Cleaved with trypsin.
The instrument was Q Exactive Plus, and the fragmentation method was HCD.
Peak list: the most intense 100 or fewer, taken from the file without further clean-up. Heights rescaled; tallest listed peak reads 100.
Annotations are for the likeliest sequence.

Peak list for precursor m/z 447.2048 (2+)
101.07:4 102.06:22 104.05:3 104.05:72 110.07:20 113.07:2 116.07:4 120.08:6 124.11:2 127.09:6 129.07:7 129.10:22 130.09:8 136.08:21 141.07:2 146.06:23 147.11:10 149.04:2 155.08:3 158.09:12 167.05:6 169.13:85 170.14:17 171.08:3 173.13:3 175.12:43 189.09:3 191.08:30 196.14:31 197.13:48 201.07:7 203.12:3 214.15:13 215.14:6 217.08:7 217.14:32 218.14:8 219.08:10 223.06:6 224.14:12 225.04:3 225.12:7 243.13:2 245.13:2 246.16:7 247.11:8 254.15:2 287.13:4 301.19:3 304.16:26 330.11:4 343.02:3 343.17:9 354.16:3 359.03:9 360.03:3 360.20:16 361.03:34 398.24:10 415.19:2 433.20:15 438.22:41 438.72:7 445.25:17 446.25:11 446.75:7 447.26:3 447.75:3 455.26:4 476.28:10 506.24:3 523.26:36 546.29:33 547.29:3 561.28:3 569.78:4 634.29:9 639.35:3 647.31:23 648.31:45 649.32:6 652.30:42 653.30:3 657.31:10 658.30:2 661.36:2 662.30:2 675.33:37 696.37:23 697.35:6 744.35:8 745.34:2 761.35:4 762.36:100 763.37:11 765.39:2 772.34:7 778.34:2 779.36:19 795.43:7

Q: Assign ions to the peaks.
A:
175.12  y1 +R
304.16  y2 +E
433.20  y3 +E
546.29  y4 +L
675.33  y5 +E
762.36  y6 +S
219.08  b2 +MS
158.09  y1-NH3
287.13  y2-NH3
415.19  y3-H2O
657.31  y5-H2O
658.30  y5-NH3
744.35  y6-H2O
745.34  y6-NH3
201.07  b2-H2O
330.11  b3-H2O
191.08  a2
102.06  immonium E
104.05  immonium M
547.29  y4 isotope
763.37  y6 isotope

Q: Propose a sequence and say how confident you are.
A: {"MSELEER": 0.99}

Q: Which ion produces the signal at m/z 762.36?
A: Ion: y6. m/z: 762.36. Corresponds to the last 6 residues (SELEER), charge 1+.

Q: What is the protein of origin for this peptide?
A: Laminin subunit gamma-2 (LAMC2, Q13753), residues 1142 to 1148.

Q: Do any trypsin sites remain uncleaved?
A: No site was missed.